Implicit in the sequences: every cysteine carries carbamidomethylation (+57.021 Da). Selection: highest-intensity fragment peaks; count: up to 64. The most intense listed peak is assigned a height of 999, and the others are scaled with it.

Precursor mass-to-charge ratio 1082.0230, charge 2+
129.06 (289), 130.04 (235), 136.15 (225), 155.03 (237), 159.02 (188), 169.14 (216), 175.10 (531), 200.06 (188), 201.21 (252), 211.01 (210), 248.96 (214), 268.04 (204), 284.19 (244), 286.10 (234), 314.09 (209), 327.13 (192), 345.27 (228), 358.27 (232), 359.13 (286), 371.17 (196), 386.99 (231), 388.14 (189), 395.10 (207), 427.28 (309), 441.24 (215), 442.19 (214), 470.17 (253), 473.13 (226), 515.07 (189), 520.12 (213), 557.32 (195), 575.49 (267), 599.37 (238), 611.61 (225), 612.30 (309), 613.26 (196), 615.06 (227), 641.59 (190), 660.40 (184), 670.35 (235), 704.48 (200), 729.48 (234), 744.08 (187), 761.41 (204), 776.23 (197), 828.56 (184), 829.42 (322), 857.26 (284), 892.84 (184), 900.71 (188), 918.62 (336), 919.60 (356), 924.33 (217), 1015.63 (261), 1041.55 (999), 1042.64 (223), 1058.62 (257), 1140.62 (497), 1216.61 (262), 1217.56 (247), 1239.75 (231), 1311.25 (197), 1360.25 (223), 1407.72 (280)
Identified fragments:
- y1, 175.10
- y3, 359.13
- y9, 829.42
- y11, 1041.55
- y12, 1140.62
- y13, 1239.75
- b8, 924.33
- b7-NH3, 776.23
- imm Y, 136.15
- y11 13C, 1042.64
Candidate sequences: {"GYDVTEQMVVPDGDAVAGALR": "90%"}
Modifications: none; Monoisotopic mass: 2162.0314 Da; Precursor mass error: +0.0 ppm; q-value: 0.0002

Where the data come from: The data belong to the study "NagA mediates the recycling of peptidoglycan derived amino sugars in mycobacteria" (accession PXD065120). Sample from Mycolicibacterium smegmatis. Sample conditions: material: whole cells; medium: Middlebrook 7H9; time: mid-exponential phase (OD600 0.8); genotype: nagA deletion mutant. Cleavage enzyme: trypsin. The measurements were made on Orbitrap Fusion. Fragment masses are of low resolution, good to about 0.5 m/z.